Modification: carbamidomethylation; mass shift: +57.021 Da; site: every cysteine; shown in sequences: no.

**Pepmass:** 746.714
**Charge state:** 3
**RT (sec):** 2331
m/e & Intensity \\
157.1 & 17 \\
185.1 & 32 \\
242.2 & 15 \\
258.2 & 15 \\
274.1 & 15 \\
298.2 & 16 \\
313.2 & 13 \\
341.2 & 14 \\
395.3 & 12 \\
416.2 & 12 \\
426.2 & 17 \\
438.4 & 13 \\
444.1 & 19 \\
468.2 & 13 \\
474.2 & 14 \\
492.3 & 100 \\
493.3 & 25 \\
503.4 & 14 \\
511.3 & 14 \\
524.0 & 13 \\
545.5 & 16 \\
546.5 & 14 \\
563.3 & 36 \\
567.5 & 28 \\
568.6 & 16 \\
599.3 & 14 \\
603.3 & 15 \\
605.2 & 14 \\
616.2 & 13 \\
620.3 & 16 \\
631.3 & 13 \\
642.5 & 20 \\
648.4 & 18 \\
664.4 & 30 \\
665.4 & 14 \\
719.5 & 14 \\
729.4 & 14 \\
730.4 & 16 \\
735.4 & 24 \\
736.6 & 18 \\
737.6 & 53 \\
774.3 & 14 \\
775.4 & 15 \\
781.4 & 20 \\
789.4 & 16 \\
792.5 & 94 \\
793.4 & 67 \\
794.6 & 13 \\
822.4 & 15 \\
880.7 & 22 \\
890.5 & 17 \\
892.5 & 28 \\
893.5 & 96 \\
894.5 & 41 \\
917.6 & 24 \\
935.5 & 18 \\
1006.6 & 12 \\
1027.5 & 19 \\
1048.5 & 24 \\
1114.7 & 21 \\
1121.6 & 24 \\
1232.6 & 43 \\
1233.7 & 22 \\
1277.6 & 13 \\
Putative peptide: ALIGTDAFQEADITGATAPFTK, probability 0.99
Chemical formula: C100H156N24O34
Theoretical neutral mass: 2237.1216 Da
Share of listed intensity explained: 49%
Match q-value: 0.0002
Residues the ladder does not order: A1-L2, G4-A7, E10-A11, F20-K22
Fragment ions:
  157.1 a2
  185.1 b2
  298.2 b3
  395.3 y3
  492.3 y4
  493.3 y4 iso1
  563.3 y5
  642.5 b7
  664.4 y6
  665.4 y6 iso1
  735.4 y7
  775.4 y8-NH3
  789.4 b8
  792.5 y8
  893.5 y9
  894.5 y9 iso1
  917.6 b9
  1006.6 y10
  1027.5 y20²⁺
  1121.6 y11
  1232.6 b12
  1233.7 b12 iso1

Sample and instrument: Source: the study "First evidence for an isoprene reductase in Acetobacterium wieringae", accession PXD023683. The digest was prepared with trypsin. Instrument used: Orbitrap Fusion Lumos. Fragmentation used: HCD. Fragments were measured at unit resolution, so match them within 0.5 m/z.